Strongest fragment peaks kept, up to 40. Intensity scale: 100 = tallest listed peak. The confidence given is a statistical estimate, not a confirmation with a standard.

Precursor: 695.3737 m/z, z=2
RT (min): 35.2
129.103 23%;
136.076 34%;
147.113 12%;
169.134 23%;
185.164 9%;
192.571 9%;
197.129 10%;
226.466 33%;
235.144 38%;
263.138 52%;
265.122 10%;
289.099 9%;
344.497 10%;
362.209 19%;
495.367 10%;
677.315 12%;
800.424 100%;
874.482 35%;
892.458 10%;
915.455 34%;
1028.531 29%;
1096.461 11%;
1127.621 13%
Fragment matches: 136.076: immonium Y, 235.144: a2, 263.138: b2, 362.209: b3, 800.424: y7, 915.455: y8, 1028.531: y9, 1127.621: y10
Leading candidate: VYVLDPETGQIR, good, 90%
Modifications: none
Elemental formula: C62H100N16O20
Calculated monoisotopic mass: 1388.7300 Da
Explained intensity: 59%
Precursor neutral mass: 1388.733 Da
Residues the ladder does not order: V1-Y2, P6-R12

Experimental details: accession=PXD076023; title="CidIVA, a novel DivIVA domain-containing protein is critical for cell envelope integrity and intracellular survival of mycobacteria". The peptides result from digestion with trypsin. Tandem mass spectra were obtained on orbitrap by means of HCD fragmentation.